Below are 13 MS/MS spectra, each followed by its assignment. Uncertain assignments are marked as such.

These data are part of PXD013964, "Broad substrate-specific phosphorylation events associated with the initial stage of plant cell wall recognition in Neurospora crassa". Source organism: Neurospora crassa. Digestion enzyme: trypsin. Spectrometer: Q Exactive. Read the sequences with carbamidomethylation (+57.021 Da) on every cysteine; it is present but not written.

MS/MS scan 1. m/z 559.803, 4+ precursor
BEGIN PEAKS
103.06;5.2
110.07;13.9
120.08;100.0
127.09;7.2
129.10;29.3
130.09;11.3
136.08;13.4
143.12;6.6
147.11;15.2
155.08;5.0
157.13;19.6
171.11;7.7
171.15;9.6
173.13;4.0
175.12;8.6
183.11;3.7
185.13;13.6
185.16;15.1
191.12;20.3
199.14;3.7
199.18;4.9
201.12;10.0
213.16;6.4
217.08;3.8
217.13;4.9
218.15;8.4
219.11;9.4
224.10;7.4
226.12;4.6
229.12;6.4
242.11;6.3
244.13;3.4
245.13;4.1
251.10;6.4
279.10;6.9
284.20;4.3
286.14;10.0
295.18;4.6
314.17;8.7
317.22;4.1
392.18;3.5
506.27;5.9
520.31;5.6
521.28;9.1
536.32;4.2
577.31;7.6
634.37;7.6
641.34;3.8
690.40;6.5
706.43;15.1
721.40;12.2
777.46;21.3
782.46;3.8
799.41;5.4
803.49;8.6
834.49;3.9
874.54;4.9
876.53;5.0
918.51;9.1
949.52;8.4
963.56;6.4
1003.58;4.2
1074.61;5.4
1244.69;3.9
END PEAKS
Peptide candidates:
- FALDTTDKVPFAFHQSIVAK isolated at M+1, very likely
PTMs: none; Molecular formula: C105H159N25O29; Intensity explained: 38%; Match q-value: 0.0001; Precursor neutral mass: 2235.183 Da (M+1 peak)
Ion assignments:
- y_1, 147.11
- y_2, 218.15
- y_3, 317.22
- y_7, 782.46
- y_11, 1244.69
- b_2, 219.11
- y_1-H2O, 129.10
- y_1-NH3, 130.09
- y_2-NH3, 201.12
- a_2, 191.12
- internal IVA, 284.20
- H immonium, 110.07
- F immonium, 120.08

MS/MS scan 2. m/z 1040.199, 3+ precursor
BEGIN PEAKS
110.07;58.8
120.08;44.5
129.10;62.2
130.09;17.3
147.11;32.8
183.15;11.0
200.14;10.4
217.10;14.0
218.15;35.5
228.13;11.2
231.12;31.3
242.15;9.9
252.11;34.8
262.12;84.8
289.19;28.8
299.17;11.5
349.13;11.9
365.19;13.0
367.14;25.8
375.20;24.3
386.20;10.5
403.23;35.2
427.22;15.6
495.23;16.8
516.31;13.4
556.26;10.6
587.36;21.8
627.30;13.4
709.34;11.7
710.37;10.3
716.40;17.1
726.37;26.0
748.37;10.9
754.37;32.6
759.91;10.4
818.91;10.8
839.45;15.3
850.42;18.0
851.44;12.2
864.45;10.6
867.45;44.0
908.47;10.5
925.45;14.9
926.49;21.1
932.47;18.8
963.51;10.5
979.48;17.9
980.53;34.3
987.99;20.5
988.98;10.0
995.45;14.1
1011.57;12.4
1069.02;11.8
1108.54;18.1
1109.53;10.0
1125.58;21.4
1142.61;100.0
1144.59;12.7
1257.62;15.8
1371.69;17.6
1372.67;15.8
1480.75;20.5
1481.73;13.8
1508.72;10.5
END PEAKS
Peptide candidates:
- FNLQNHLLGGASIDKHNDPLTDEALNAAK isolated at M+2, near certain
PTMs: none; Molecular formula: C135H214N40O45; Intensity explained: 80%; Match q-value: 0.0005; Precursor neutral mass: 3117.575 Da (M+2 peak)
Ion assignments:
- y_1, 147.11
- y_2, 218.15
- y_3, 289.19
- y_4, 403.23
- y_5, 516.31
- y_6, 587.36
- y_7, 716.40
- y_9, 932.47
- y_11, 1142.61
- y_12, 1257.62
- y_13, 1371.69
- y_14, 1508.72
- y_15++, 818.91
- y_21++, 1069.02
- y_22++, 1125.58
- b_2, 262.12
- b_3, 375.20
- b_6, 754.37
- b_7, 867.45
- b_8, 980.53
- b_14, 1480.75
- b_18++, 987.99
- y_1-H2O, 129.10
- y_1-NH3, 130.09
- y_2-H2O, 200.14
- y_4-NH3, 386.20
- b_7-NH3, 850.42
- b_8-NH3, 963.51
- b_16-H2O++, 864.45
- b_18-NH3++, 979.48
- a_6, 726.37
- a_7, 839.45
- internal NL, 228.13
- internal LQ, 242.15
- internal NH, 252.11
- internal ALN, 299.17
- internal NHL, 365.19
- internal HND, 367.14
- internal DPLT, 427.22
- internal DKHN, 495.23
- internal PLTDE, 556.26
- internal PLTDEA, 627.30
- H immonium, 110.07
- F immonium, 120.08

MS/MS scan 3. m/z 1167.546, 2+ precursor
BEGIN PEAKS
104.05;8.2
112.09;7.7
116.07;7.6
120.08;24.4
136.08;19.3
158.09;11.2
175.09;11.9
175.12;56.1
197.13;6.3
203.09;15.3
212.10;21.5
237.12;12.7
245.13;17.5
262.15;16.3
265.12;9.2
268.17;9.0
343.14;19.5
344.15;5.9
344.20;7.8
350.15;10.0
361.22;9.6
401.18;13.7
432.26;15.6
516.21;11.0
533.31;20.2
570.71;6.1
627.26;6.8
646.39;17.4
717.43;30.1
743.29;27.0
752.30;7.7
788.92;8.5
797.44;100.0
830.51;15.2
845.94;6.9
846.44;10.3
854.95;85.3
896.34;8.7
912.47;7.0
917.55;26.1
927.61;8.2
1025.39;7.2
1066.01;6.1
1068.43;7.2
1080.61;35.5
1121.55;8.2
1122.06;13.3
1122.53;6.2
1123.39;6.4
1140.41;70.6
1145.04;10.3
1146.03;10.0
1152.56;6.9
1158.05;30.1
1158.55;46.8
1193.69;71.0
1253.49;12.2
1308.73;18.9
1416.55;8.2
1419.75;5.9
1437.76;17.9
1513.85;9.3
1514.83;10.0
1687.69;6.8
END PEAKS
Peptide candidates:
- MAFCDDREDIYSLALTAVSR isolated at M+1, near certain
PTMs: only the fixed ones; Molecular formula: C99H157N27O34S2; Intensity explained: 84%; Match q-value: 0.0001; Precursor neutral mass: 2333.077 Da (M+1 peak)
Ion assignments:
- y_1, 175.12
- y_2, 262.15
- y_3, 361.22
- y_4, 432.26
- y_5, 533.31
- y_6, 646.39
- y_7, 717.43
- y_8, 830.51
- y_9, 917.55
- y_10, 1080.61
- y_11, 1193.69
- y_12, 1308.73
- y_13, 1437.76
- y_14++, 797.44
- y_15++, 854.95
- y_16++, 912.47
- y_18++, 1066.01
- b_2, 203.09
- b_3, 350.15
- b_7, 896.34
- b_8, 1025.39
- b_9, 1140.41
- b_10, 1253.49
- b_10++, 627.26
- b_11, 1416.55
- b_12++, 752.30
- b_14, 1687.69
- y_1-NH3, 158.09
- y_2-NH3, 245.13
- y_3-NH3, 344.20
- y_13-H2O, 1419.75
- y_14-NH3++, 788.92
- y_15-H2O++, 845.94
- y_15-NH3++, 846.44
- b_9-NH3, 1123.39
- b_12-H2O++, 743.29
- a_2, 175.09
- parent-H2O++, 1158.05
- parent-NH3++, 1158.55
- internal DRE, 401.18
- internal DDRE, 516.21
- M immonium, 104.05
- R-NH3 immonium, 112.09
- F immonium, 120.08
- Y immonium, 136.08

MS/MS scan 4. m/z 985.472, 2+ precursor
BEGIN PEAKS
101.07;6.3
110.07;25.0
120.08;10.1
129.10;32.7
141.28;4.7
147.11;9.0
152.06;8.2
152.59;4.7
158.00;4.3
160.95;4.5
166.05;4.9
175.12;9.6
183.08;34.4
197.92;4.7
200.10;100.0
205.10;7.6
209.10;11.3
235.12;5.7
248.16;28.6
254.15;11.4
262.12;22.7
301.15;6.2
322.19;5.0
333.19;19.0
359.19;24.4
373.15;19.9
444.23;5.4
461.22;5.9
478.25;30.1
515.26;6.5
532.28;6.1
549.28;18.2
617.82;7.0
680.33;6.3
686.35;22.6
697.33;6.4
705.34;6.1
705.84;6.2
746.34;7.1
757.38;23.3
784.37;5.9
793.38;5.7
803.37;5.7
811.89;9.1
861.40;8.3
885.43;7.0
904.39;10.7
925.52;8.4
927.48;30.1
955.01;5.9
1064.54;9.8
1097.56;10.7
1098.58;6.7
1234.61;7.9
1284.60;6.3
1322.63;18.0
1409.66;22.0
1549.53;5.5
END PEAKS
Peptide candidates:
- AQFGGVSGNSHGLAHATETK isolated at M+1, near certain
PTMs: none; Molecular formula: C83H129N27O29; Intensity explained: 67%; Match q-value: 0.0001; Precursor neutral mass: 1968.929 Da (M+1 peak)
Ion assignments:
- y_1, 147.11
- y_2, 248.16
- y_4, 478.25
- y_5, 549.28
- y_6, 686.35
- y_7, 757.38
- y_9, 927.48
- y_10, 1064.54
- y_13, 1322.63
- y_14, 1409.66
- y_14++, 705.34
- y_17++, 811.89
- y_18++, 885.43
- b_2, 200.10
- b_5, 461.22
- b_18++, 861.40
- y_1-H2O, 129.10
- y_3-H2O, 359.19
- y_17-NH3++, 803.37
- b_2-NH3, 183.08
- internal FG, 205.10
- internal AH, 209.10
- Q immonium, 101.07
- H immonium, 110.07
- F immonium, 120.08
- y_14++ iso1, 705.84

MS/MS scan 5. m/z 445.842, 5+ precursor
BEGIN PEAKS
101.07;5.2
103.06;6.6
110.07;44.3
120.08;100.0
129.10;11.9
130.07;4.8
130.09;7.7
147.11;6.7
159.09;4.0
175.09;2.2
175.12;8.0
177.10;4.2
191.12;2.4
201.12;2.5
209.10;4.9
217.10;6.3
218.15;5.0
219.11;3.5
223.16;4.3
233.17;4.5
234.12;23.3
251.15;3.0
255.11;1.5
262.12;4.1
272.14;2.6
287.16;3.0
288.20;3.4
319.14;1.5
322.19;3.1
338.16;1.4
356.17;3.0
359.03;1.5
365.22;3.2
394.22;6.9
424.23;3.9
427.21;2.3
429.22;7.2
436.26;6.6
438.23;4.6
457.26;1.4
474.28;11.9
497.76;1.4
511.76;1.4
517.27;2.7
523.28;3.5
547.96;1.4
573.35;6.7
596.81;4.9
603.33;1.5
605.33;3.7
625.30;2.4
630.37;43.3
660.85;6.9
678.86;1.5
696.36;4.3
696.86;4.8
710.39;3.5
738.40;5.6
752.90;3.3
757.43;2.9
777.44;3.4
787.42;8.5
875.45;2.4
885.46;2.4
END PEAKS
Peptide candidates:
- FDRPQQLHIGFQALHAFAK isolated at M+1, very likely
PTMs: none; Molecular formula: C104H154N30O25; Intensity explained: 51%; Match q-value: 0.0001; Precursor neutral mass: 2224.174 Da (M+1 peak)
Ion assignments:
- y_1, 147.11
- y_2, 218.15
- y_3, 365.22
- y_4, 436.26
- y_5++, 287.16
- y_7, 757.43
- b_7, 885.46
- b_8++, 511.76
- b_10++, 596.81
- y_1-H2O, 129.10
- y_1-NH3, 130.09
- y_2-NH3, 201.12
- internal AF-CO, 191.12
- internal HA, 209.10
- internal AF, 219.11
- internal LH-CO, 223.16
- internal LH, 251.15
- internal DR, 272.14
- internal ALH, 322.19
- internal HAF, 356.17
- internal HAFA, 427.21
- Q immonium, 101.07
- H immonium, 110.07
- F immonium, 120.08

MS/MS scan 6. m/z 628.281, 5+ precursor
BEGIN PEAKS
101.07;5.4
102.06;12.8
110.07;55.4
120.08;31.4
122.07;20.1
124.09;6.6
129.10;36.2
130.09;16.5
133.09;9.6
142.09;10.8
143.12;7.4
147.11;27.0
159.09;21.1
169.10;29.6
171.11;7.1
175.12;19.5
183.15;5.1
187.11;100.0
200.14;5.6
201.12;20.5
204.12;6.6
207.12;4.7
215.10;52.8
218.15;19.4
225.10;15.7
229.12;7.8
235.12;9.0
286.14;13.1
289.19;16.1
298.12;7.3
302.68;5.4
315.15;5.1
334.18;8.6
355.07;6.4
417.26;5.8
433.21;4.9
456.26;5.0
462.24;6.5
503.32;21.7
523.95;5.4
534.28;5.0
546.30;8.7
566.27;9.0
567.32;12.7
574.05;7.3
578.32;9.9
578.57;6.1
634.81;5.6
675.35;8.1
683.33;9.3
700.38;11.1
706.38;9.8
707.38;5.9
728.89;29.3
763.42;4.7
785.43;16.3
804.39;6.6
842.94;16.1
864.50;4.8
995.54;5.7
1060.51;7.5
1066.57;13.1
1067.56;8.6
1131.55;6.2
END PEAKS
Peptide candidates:
- WQHS[+79.9663]PDGM[+15.9949]VHSPTLTPHAGAQEEENKR isolated at M+2, long shot
- WQHSPDGM[+15.9949]VHS[+79.9663]PTLTPHAGAQEEENKR isolated at M+2, long shot
- WQHSPDGM[+15.9949]VHSPTLT[+79.9663]PHAGAQEEENKR isolated at M+2, long shot
Same sequence; the site is what is uncertain.
Precursor neutral mass: 3136.369 Da (M+2 peak)
Ion assignments (top candidate):
- y_1, 175.12
- y_3, 417.26
- y_4, 546.30
- y_5, 675.35
- y_6, 804.39
- y_9, 1060.51
- y_10, 1131.55
- y_10++, 566.27
- y_11++, 634.81
- y_12++, 683.33
- b_2, 315.15
- b_2-NH3, 298.12
- Q immonium, 101.07
- E immonium, 102.06
- H immonium, 110.07
- W immonium, 159.09

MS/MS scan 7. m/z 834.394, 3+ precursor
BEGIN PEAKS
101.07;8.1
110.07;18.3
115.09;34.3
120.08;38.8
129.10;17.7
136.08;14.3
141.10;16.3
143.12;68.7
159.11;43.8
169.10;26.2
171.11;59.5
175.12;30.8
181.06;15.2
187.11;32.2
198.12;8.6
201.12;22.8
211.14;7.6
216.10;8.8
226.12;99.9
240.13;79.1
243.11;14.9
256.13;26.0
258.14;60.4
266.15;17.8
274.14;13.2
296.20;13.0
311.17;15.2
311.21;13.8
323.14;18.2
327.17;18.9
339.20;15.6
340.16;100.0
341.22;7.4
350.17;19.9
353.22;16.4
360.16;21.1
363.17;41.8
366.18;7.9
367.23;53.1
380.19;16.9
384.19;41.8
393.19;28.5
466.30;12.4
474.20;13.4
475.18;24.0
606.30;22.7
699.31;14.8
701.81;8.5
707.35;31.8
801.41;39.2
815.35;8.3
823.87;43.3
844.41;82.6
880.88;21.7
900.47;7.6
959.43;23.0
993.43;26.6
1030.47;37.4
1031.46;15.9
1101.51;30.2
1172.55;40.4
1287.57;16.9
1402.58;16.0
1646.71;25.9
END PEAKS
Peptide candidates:
- GLSVSAPQNPFDDAAADHTNVSMR isolated at M+1, near certain
PTMs: none; Molecular formula: C104H162N32O38S; Intensity explained: 76%; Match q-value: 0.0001; Precursor neutral mass: 2500.160 Da (M+1 peak)
Ion assignments:
- y_1, 175.12
- y_3, 393.19
- y_5, 606.30
- y_6, 707.35
- y_7, 844.41
- y_8, 959.43
- y_9, 1030.47
- y_10, 1101.51
- y_11, 1172.55
- y_12, 1287.57
- y_13, 1402.58
- y_13++, 701.81
- y_15, 1646.71
- y_15++, 823.87
- y_16++, 880.88
- y_18++, 993.43
- b_2, 171.11
- b_3, 258.14
- y_15-NH3++, 815.35
- b_3-H2O, 240.13
- b_4-H2O, 339.20
- a_2, 143.12
- internal AP-CO, 141.10
- internal SV-CO, 159.11
- internal AP, 169.10
- internal SV, 187.11
- internal PQ-CO, 198.12
- internal LS, 201.12
- internal TN, 216.10
- internal PQ, 226.12
- internal QN, 243.11
- internal SAP, 256.13
- internal SVS, 274.14
- internal PQN, 340.16
- internal PFD, 360.16
- internal SAPQ, 384.19
- internal NPFD, 474.20
- internal PFDD, 475.18
- internal PQNPFD, 699.31
- Q immonium, 101.07
- H immonium, 110.07
- F immonium, 120.08

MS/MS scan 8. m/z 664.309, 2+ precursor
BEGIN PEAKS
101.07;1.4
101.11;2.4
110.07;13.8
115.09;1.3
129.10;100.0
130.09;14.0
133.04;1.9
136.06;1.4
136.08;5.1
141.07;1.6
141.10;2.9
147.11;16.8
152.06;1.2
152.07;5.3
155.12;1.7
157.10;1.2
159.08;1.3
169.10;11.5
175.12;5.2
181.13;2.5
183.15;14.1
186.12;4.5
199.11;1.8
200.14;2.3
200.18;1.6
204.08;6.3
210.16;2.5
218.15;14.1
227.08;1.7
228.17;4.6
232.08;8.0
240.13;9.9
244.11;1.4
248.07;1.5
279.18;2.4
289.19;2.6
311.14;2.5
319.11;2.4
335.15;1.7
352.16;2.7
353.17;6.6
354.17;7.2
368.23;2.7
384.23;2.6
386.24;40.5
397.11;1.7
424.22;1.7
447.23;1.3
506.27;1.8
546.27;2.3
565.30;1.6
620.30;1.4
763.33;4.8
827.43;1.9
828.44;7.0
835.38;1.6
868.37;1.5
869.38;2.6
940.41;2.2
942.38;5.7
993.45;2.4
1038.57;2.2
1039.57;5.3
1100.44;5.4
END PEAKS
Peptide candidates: no peptide assigned
Precursor neutral mass: 1326.603 Da

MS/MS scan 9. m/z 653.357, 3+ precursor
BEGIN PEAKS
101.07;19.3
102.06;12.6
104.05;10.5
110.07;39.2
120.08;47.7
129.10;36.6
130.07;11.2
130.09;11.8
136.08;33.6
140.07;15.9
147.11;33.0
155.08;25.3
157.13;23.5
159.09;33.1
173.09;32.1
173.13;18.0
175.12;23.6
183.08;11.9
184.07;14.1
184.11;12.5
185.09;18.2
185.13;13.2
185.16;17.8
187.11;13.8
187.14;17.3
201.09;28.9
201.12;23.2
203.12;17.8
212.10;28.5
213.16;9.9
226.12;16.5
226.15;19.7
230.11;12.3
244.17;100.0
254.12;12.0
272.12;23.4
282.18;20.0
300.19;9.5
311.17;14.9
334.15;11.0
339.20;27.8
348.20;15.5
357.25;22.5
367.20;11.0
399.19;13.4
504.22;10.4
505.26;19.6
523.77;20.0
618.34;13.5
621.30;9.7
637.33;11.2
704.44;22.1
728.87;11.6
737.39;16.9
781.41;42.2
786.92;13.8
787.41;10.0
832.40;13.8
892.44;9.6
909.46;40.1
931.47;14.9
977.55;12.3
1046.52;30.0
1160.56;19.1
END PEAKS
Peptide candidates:
- EAAIVSLLNHQYICGLR isolated at M+1, very likely
PTMs: only the fixed ones; Molecular formula: C86H141N25O25S; Intensity explained: 40%; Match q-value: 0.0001; Precursor neutral mass: 1957.049 Da (M+1 peak)
Ion assignments:
- y_1, 175.12
- y_4, 505.26
- y_5, 618.34
- y_6, 781.41
- y_7, 909.46
- y_8, 1046.52
- y_8++, 523.77
- y_9, 1160.56
- y_10++, 637.33
- y_12++, 737.39
- y_13++, 786.92
- b_2, 201.09
- b_3, 272.12
- y_7-NH3, 892.44
- y_12-NH3++, 728.87
- b_2-H2O, 183.08
- b_3-H2O, 254.12
- b_4-H2O, 367.20
- a_1, 102.06
- a_2, 173.09
- internal IVS-H2O, 282.18
- internal IVS, 300.19
- Q immonium, 101.07
- H immonium, 110.07
- Y immonium, 136.08

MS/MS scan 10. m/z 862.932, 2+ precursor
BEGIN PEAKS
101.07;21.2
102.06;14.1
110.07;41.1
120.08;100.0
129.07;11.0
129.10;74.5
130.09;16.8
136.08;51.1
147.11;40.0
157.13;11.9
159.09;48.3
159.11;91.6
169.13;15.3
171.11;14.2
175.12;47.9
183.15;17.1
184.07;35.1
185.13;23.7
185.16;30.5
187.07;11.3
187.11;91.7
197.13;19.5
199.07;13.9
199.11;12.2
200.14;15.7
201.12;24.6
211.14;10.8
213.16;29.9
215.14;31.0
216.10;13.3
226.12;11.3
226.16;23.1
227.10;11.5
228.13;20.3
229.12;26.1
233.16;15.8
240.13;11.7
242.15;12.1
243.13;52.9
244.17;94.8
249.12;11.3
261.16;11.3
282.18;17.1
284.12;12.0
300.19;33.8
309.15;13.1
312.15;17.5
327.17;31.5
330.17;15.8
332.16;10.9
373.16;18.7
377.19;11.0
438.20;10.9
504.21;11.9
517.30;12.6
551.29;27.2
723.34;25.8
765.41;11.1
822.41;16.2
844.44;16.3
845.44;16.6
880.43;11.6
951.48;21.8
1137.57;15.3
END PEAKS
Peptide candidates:
- SVLESAWADTFSSVPK isolated at M+1, near certain
PTMs: none; Molecular formula: C78H118N18O26; Intensity explained: 44%; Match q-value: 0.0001; Precursor neutral mass: 1723.849 Da (M+1 peak)
Ion assignments:
- y_1, 147.11
- y_2, 244.17
- y_5, 517.30
- y_9, 951.48
- y_10, 1137.57
- b_2, 187.11
- b_3, 300.19
- y_1-H2O, 129.10
- y_1-NH3, 130.09
- y_2-H2O, 226.16
- b_3-H2O, 282.18
- a_2, 159.11
- internal LES-H2O, 312.15
- internal LES, 330.17
- E immonium, 102.06
- F immonium, 120.08
- W immonium, 159.09

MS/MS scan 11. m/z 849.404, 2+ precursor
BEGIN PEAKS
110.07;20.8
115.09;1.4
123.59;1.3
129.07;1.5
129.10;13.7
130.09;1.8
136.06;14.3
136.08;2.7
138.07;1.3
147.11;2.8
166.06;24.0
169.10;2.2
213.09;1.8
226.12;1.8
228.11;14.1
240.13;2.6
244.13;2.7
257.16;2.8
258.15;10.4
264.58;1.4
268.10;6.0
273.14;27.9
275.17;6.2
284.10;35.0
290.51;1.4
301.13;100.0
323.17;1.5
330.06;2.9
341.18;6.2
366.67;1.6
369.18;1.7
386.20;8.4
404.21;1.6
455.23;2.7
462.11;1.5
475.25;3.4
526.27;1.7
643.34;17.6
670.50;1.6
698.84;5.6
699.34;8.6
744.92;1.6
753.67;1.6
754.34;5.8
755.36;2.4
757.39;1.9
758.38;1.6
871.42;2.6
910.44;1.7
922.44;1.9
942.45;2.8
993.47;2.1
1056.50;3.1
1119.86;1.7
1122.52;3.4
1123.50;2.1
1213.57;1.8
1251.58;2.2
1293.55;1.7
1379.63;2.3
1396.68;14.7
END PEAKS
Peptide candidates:
- YHPDKNANNPAAEQK isolated at M+1, near certain
PTMs: none; Molecular formula: C72H109N23O25; Intensity explained: 66%; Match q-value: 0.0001; Precursor neutral mass: 1696.793 Da (M+1 peak)
Ion assignments:
- y_1, 147.11
- y_2, 275.17
- y_3, 404.21
- y_4, 475.25
- y_6, 643.34
- y_7, 757.39
- y_8, 871.42
- y_9, 942.45
- y_10, 1056.50
- y_13, 1396.68
- y_13++, 698.84
- b_2, 301.13
- b_6, 755.36
- y_1-H2O, 129.10
- y_1-NH3, 130.09
- y_2-H2O, 257.16
- y_2-NH3, 258.15
- y_3-H2O, 386.20
- y_13-NH3, 1379.63
- y_14-H2O++, 758.38
- a_2, 273.14
- internal PA, 169.10
- internal PD, 213.09
- internal PAA, 240.13
- internal DK, 244.13
- internal PDK, 341.18
- internal PDKN, 455.23
- H immonium, 110.07
- Y immonium, 136.08
- y_13++ iso1, 699.34

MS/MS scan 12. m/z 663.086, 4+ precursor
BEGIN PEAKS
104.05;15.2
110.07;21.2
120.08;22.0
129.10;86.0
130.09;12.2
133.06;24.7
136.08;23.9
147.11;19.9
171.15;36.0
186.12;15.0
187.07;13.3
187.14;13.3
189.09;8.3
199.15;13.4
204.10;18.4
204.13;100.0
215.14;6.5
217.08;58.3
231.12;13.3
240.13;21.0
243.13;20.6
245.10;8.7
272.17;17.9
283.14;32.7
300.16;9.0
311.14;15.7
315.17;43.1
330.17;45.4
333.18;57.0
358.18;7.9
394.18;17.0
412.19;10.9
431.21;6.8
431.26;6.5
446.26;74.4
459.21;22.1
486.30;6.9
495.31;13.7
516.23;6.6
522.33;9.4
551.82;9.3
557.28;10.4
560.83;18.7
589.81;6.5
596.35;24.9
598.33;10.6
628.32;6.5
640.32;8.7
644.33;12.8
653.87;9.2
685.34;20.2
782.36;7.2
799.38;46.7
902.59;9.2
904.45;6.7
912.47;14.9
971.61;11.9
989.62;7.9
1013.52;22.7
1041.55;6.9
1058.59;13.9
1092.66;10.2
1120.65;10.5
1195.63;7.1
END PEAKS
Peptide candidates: no reliable match
Precursor neutral mass: 2648.315 Da

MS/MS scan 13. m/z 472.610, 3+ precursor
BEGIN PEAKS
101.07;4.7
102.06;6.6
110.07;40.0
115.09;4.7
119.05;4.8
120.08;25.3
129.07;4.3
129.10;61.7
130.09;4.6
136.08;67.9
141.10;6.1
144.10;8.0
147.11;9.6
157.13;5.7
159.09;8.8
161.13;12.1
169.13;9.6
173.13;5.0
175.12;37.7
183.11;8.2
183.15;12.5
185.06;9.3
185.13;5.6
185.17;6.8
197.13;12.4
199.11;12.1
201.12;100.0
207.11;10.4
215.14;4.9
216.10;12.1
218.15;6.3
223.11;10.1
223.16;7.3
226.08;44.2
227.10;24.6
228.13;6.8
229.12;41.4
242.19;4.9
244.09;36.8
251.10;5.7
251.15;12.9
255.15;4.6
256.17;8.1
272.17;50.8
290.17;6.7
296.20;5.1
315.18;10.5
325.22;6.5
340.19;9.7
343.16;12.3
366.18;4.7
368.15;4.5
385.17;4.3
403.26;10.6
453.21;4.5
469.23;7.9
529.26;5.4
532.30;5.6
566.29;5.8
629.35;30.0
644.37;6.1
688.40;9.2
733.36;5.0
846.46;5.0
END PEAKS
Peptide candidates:
- YSLKPVVPELE[+14.0157]K, likely
Precursor neutral mass: 1414.808 Da
Ion assignments:
- y_1, 147.11
- y_2, 290.17
- y_3, 403.26
- y_4, 532.30
- y_5, 629.35
- y_5++, 315.18
- b_2, 251.10
- b_6, 688.40
- y_1-H2O, 129.10
- y_1-NH3, 130.09
- a_2, 223.11
- E immonium, 102.06
- Y immonium, 136.08